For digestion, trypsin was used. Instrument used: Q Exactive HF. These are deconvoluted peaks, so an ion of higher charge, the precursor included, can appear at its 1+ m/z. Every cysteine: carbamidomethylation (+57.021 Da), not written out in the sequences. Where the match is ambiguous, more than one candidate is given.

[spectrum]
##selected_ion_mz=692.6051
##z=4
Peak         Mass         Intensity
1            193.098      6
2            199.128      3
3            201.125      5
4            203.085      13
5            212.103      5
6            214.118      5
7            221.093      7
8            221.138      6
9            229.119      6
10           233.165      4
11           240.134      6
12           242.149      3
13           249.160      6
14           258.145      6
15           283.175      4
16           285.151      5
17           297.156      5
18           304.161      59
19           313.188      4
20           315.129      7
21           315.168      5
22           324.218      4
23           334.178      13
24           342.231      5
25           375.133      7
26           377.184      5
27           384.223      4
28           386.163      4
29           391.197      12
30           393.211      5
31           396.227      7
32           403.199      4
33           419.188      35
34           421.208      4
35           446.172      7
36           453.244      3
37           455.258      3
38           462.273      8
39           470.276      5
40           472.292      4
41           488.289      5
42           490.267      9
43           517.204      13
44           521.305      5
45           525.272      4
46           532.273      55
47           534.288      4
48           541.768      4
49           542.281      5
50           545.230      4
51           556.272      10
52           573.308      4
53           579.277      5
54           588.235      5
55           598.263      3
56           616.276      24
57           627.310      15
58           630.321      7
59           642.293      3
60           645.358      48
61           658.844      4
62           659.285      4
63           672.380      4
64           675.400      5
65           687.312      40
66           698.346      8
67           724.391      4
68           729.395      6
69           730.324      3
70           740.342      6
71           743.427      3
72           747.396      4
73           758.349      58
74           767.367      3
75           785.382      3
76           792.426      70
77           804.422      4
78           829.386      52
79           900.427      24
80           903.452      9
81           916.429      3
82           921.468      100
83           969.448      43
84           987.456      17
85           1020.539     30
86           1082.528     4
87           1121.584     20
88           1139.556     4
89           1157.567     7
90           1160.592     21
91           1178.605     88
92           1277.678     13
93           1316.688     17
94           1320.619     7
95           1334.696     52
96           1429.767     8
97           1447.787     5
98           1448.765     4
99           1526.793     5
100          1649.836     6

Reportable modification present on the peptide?
No reportable modification.

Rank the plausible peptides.
- AMGDAAVAAAASIGYIGVGTVEFLLDER [0.99]

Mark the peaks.
304.161 is y2 +ER, 419.188 is y3 +D, 532.273 is y4 +L, 645.358 is y5 +L, 792.426 is y6 +F, 921.468 is y7 +E, 1020.539 is y8 +V, 1121.584 is y9 +T, 1178.605 is y10 +G, 1277.678 is y11 +V, 1334.696 is y12 +G, 1447.787 is y13 +I, 724.391 is y13++, 203.085 is b2 +AM, 375.133 is b4 +GD, 446.172 is b5 +A, 517.204 is b6 +A, 616.276 is b7 +V, 687.312 is b8 +A, 758.349 is b9 +A, 829.386 is b10 +A, 900.427 is b11 +A, 987.456 is b12 +S, 1157.567 is b14 +IG, 1320.619 is b15 +Y, 903.452 is y7-H2O, 1160.592 is y10-H2O, 1316.688 is y12-H2O, 658.844 is y12-H2O++, 1429.767 is y13-H2O, 598.263 is b7-H2O, 740.342 is b9-H2O, 969.448 is b12-H2O, 1082.528 is b13-H2O, 1139.556 is b14-H2O, 193.098 is internal GY-CO, 201.125 is internal SI, 214.118 is internal AAA, 221.093 is internal GY, 229.119 is internal VE, 240.134 is internal SIG-H2O, 242.149 is internal AAV, 258.145 is internal SIG, 313.188 is internal AAVA, 315.129 is internal GDAA, 315.168 is internal GVGT, 334.178 is internal IGY, 391.197 is internal GYIG, 421.208 is internal SIGY

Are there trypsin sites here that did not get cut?
No missed cleavages.

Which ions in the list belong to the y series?
y2, y3, y4, y5, y6, y7, y8, y9, y10, y11, y12 and y13.

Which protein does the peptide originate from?
Biotin carboxylase, chloroplastic (CAC2, O04983), residues 326 to 353; the same sequence is also encoded elsewhere (other genes: 4).